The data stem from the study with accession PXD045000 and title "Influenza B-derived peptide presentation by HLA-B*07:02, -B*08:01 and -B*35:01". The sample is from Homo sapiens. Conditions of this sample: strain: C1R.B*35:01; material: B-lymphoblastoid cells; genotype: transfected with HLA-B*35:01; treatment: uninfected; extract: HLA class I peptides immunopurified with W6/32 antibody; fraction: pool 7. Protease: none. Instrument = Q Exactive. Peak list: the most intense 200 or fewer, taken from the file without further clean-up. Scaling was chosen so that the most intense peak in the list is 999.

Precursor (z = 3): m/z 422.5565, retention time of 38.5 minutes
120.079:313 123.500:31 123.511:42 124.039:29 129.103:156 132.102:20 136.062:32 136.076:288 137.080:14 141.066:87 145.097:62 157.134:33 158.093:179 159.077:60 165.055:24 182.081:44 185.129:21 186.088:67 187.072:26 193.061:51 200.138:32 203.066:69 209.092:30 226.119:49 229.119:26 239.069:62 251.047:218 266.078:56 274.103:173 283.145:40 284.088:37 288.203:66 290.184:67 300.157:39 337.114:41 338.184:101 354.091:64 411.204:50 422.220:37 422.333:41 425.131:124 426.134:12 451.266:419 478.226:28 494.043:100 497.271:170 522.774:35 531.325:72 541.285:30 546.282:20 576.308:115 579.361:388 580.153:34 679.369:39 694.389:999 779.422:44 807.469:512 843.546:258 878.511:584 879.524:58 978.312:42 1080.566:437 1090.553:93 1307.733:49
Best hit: NASDALDKIRY
Probability correct: 0.99
Calculated mass: 1264.6412 Da | Precursor error: +5.1 ppm | Intensity explained: 65% | Backbone bonds with an ion: 10 of 10 | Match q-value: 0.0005 | Precursor neutral mass: 1264.648 Da | Order not fixed by the main ion series: none
Peak assignments:
- imm Y, 136.08
- imm Y M+1, 137.08
- internal-AS-H2O, 141.07
- internal-AL-CO, 157.13
- a2, 158.09
- internal-AS, 159.08
- y1, 182.08
- internal-AL, 185.13
- b2, 186.09
- internal-DA, 187.07
- internal-SD, 203.07
- internal-LD, 229.12
- internal-ASD, 274.10
- y4 2+, 290.18
- internal-DAL, 300.16
- y2, 338.18
- y3, 451.27
- y8 2+, 497.27
- y10 2+, 576.31
- y4, 579.36
- y5, 694.39
- y6, 807.47
- y7, 878.51
- y9, 1080.57